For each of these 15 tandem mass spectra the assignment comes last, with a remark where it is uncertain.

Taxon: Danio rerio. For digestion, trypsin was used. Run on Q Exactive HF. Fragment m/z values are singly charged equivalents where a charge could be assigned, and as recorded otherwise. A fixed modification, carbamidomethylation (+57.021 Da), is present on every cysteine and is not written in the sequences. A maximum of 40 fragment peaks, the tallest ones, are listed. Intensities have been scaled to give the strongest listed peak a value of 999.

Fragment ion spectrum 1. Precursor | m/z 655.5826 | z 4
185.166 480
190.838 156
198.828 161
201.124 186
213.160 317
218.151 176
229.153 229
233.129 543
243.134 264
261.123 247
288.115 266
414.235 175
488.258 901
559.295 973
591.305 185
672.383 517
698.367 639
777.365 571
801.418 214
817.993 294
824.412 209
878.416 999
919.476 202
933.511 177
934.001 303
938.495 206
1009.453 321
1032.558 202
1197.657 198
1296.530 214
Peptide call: SPISEALISGVAVVSEAMTGETVEDK
Posterior probability: 0.60
Could also be: something else 0.40
Interpreted peaks:
y5+	591.31
y7+ +GE	777.37
y8+ +T	878.42
y9+ +M	1009.45
b7+	698.37

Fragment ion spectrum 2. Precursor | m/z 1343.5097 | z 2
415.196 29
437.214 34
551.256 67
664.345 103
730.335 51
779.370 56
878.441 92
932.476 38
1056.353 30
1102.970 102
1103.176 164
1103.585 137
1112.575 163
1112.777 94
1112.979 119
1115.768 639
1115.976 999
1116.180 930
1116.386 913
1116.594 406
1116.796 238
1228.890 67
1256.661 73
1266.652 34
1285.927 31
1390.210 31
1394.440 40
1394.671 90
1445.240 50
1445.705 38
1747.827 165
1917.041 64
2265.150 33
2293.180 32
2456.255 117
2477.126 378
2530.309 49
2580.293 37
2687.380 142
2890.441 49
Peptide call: none found

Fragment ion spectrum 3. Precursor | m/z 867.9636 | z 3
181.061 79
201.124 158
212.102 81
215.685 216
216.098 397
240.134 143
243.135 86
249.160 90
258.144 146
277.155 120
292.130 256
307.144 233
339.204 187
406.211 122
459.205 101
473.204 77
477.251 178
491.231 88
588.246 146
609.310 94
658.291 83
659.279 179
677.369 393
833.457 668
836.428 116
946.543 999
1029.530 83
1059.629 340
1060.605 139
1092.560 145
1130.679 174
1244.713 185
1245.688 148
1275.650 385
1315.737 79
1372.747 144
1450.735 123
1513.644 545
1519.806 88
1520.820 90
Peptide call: no reliable match

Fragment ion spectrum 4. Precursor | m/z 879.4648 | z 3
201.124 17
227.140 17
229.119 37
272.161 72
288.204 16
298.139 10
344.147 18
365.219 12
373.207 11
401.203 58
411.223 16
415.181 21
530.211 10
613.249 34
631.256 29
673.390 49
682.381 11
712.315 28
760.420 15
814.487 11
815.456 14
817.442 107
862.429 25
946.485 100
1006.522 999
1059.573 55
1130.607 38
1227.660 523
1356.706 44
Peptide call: not identified

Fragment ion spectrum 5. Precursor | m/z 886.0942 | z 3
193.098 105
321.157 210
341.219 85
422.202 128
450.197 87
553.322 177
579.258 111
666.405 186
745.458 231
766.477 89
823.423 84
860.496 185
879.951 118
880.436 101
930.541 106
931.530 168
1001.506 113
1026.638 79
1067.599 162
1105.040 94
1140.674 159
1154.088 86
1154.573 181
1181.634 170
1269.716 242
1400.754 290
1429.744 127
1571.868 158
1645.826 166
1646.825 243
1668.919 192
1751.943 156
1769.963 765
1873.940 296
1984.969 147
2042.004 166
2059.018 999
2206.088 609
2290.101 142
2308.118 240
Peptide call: GAGYTFGQDISETFNHANGLTLVSR isolated at M+1
Posterior probability: 0.90
Could also be: none found
Molecular formula: C116H175N33O39; Cleavages seen: 12 of 24
Interpreted peaks:
y7+	745.46
y9+ +AN	930.54
y10+ +H	1067.60
y11+ +N	1181.63
y13+ +TF	1429.74
y15+ +SE	1645.83
y15++	823.42
y16++ +I	879.95
y17+ +D	1873.94
y18++ +Q	1001.51
y19+ +G	2059.02
y20+ +F	2206.09
y21++ +T	1154.09
b5+	450.20
y18-NH3+	1984.97
y19-NH3+	2042.00
y21-NH3+	2290.10
b6-H2O+	579.26
a5+	422.20
y15+ M+1	1646.83

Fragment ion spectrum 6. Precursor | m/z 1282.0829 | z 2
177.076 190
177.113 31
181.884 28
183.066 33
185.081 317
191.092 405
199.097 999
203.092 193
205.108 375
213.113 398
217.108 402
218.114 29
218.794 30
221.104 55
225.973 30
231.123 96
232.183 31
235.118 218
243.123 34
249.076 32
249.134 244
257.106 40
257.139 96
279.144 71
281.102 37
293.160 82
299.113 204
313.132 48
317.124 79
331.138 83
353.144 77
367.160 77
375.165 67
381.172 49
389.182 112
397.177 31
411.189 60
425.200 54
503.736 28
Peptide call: none found

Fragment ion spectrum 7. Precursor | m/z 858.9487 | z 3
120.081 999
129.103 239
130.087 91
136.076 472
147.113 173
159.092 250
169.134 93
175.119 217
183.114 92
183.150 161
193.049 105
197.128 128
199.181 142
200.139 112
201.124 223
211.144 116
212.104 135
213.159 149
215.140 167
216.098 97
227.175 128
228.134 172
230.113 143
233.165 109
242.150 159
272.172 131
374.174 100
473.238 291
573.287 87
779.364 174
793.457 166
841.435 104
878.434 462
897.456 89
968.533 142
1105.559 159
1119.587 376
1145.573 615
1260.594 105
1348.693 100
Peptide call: unknown

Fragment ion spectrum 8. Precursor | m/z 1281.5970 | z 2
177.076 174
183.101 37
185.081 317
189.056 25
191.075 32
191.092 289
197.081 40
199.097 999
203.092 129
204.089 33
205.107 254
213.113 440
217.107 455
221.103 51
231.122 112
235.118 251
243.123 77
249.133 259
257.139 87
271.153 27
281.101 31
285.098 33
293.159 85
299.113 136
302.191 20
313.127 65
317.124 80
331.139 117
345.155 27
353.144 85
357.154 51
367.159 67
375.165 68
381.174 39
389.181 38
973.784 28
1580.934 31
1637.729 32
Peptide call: unknown

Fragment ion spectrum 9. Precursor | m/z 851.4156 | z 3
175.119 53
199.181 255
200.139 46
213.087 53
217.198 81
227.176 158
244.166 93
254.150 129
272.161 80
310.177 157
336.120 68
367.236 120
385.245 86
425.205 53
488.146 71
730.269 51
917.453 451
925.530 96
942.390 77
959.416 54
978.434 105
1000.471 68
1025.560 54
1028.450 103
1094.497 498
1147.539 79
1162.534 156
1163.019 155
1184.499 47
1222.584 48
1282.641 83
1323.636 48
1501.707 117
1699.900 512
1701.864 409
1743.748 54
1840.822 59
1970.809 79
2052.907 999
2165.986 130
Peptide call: no confident match

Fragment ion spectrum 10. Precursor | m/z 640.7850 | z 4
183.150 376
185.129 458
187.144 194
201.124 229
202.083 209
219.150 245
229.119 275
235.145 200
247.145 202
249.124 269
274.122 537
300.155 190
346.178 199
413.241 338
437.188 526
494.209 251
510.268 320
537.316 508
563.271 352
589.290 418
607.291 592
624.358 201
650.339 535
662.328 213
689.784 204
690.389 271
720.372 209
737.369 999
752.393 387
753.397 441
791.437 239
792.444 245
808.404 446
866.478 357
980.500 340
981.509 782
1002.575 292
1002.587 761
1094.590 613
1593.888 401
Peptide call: none found

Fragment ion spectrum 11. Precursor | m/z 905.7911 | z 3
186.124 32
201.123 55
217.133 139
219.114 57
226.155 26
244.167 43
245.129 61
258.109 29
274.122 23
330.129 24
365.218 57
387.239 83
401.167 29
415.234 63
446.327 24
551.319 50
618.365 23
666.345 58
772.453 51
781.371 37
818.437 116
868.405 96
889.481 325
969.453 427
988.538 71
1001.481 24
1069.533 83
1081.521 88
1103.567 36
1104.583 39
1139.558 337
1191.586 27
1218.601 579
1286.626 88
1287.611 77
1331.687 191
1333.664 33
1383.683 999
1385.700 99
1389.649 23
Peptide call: SIYM(ox)KGFPLETTLDDVKEWLADK
Posterior probability: 0.90
Could also be: none found
Molecular formula: C124H191N27O39S; Error: +0.1 ppm; Cleavages seen: 6 of 22; Protein: Lupus La protein isoform X1 (ssb, A0AC58JQB7)
Interpreted peaks:
y7+	889.48
y8+ +V	988.54
y9+ +D	1103.57
y10+ +D	1218.60
y11+ +L	1331.69
y11++	666.35
b2+ +SI	201.12
int(DDV)	330.13
int(GFPL)	415.23

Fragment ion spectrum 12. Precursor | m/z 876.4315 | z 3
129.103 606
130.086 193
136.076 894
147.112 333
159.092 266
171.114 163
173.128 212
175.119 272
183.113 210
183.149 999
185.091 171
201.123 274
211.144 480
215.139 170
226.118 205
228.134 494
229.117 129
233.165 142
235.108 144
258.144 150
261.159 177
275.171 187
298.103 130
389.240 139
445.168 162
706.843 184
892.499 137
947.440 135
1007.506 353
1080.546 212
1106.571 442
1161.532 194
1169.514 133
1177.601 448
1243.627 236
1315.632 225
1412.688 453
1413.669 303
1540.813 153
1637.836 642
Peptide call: unknown

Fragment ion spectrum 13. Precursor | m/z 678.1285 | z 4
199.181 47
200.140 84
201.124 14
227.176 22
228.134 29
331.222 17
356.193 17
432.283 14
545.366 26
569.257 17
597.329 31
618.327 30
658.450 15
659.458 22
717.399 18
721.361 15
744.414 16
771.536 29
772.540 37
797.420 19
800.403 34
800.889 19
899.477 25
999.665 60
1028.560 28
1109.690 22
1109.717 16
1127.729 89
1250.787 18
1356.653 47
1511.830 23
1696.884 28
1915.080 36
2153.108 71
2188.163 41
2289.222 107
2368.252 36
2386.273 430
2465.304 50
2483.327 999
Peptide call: LLPPTGTDVFRPLTLESLAEIDRR
Posterior probability: 0.90
Could also be: none found
Molecular formula: C121H201N33O37; Error: -0.4 ppm; Cleavages seen: 6 of 23; Protein: Sodium channel protein type 4 subunit alpha B (scn4ab, Q20JQ7)
Interpreted peaks:
y2+ +RR	331.22
y16+	1915.08
y19+ +GTD	2188.16
y20+ +T	2289.22
y21+ +P	2386.27
y22+ +P	2483.33
b2+ +LL	227.18
y21-H2O+	2368.25
y22-H2O+	2465.30
a2+	199.18
int(SL)	201.12
int(PPTGTD)	569.26

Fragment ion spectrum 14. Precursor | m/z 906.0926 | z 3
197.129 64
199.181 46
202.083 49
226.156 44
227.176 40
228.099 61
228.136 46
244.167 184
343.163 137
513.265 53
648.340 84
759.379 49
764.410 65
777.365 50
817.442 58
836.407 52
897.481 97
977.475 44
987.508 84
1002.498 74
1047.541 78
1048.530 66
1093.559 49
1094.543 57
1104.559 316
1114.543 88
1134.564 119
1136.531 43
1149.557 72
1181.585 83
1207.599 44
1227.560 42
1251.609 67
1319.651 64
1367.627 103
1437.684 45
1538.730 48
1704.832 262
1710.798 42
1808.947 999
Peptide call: GEILGCFGLTEPNHGSDPAGMETKAK
Posterior probability: 0.45
Could also be: something else 0.55
Interpreted peaks:
y7+	764.41
y11+	1134.56
b7+	777.37
b10+ +GLT	1048.53

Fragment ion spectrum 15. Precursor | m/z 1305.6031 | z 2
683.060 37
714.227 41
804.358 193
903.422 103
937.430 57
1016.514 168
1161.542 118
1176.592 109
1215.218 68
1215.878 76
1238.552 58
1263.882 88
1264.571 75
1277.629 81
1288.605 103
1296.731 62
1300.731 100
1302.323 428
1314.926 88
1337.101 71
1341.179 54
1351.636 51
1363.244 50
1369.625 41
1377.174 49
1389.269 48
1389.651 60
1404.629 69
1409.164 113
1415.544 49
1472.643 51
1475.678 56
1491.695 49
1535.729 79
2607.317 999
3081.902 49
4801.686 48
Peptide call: no peptide assigned